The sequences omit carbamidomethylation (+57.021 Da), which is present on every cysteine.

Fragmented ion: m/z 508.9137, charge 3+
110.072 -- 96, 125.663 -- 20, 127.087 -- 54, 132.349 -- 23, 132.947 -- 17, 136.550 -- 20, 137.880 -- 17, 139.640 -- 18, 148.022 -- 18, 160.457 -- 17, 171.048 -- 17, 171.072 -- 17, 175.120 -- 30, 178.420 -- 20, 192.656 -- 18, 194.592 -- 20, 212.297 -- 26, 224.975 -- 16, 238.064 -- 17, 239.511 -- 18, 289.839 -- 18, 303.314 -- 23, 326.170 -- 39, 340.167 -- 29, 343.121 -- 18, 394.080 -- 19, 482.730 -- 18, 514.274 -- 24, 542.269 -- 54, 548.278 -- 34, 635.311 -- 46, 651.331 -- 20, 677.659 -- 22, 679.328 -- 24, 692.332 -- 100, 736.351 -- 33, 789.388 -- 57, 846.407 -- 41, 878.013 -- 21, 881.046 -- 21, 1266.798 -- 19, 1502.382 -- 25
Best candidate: AREQGHGPGSSSQAR, secure, 99%
Modifications: none | Calculated mass: 1523.7189 Da | Precursor mass error: +0.2 ppm | Residues the ladder does not order: A1-G5, S11-A14
Fragment annotation: y1 175.120 | y5 548.278 | y6 635.311 | y7 692.332 | y8 789.388 | y9 846.407 | b5 542.269 | b6 679.328 | b6++ 340.167 | b7 736.351 | a5 514.274 | a6 651.331 | H immonium 110.072

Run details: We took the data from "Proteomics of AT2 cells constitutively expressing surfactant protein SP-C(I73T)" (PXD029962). Sample organism: Mus musculus. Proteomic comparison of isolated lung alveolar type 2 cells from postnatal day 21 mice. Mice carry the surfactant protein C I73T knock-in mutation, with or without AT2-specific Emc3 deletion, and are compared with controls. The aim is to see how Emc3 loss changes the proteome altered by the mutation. AT2 cells isolated, proteins extracted by MPLEx, reduced, alkylated, trypsin digested, C18 desalted; nanoLC (70 cm C18) on Q Exactive HF-X, data-dependent HCD, label-free. Conditions of this sample: strain: C57BL/6J; material: isolated lung alveolar type 2 cells; genotype: Sftpc I73T knock-in with Emc3 deletion in AT2 cells (I73T/CreERT;Emc3 flox/flox). Digestion was done with trypsin. Fragmentation was carried out by HCD.